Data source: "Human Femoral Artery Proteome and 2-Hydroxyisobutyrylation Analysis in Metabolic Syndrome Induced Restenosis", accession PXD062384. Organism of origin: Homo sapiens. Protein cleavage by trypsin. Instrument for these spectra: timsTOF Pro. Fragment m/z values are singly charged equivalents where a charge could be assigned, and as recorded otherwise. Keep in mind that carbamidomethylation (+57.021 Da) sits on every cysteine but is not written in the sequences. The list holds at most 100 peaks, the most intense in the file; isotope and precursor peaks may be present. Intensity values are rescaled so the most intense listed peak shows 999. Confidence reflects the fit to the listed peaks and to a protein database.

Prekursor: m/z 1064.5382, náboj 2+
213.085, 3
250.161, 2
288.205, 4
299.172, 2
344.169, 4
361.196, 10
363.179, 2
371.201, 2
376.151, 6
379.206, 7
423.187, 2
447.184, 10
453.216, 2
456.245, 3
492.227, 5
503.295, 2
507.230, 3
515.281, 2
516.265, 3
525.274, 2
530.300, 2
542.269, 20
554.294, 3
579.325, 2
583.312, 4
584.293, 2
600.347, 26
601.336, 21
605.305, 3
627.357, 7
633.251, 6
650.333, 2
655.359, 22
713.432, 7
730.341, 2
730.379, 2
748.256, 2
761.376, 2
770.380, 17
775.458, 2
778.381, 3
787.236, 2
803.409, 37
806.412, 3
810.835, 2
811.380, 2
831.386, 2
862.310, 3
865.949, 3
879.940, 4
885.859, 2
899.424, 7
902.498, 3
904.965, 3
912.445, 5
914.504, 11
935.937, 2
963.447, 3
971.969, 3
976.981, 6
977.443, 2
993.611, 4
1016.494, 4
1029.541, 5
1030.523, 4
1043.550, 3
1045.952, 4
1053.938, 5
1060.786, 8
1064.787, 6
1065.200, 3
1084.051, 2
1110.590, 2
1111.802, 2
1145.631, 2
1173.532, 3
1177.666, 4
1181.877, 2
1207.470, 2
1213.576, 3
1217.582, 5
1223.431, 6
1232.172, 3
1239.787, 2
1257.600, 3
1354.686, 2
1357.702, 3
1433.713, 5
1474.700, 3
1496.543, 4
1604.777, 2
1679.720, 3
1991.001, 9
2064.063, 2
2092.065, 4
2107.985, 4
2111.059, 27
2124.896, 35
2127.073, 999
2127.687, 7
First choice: HQLYIDETVN[+0.9840]SNIPTNLR
Chance of being right: 40%
Measured neutral mass: 2127.062 Da
Peaks accounted for: 288.205 [y2]; 503.295 [y4]; 600.347 [y5]; 713.432 [y6]; 914.504 [y8]; 1029.541 [y9]; 1991.001 [y17]; 379.206 [b3]; 542.269 [b4]; 655.359 [b5]; 770.380 [b6]; 899.424 [b7]; 583.312 [y5-NH3]; 1110.590 [y10-H2O]; 361.196 [b3-H2O]; 627.357 [a5]